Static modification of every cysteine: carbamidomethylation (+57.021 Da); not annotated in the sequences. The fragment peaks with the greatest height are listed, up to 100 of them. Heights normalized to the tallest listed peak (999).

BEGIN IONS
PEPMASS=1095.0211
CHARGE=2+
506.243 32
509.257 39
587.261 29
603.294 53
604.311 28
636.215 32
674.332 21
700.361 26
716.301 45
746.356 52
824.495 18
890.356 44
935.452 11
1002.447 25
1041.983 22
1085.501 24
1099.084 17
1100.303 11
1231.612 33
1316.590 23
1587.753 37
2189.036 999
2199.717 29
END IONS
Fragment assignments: 603.294 (y5); 716.301 (b6); 1231.612 (y11); 506.243 (y4); 587.261 (b5); 674.332 (y6)
Rank 1: KAEEEEEIDIDLTAPETEK
Assignment confidence: 90%
Other possibilities: none in contention
Chemical formula: C92H149N21O40 | Share of listed intensity explained: 13% | Cleavages seen: 6 of 18 | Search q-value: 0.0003 | Protein match: Purkinje cell protein 4-like protein 1 (Pcp4l1, Q6W8Q3) | Position in protein: 29-47 | Protein's organism: Mus musculus

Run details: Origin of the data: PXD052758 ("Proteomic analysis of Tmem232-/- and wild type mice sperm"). Taxonomy: Mus musculus. The sample: material: sperm from caudal epididymis; time: 8 weeks old; multiplexed genotypes: Tmem232 knockout and wild type. Digestion was done with trypsin. Data were collected on timsTOF Pro. Where isotope peaks gave a fragment's charge, it was converted to its singly charged m/z.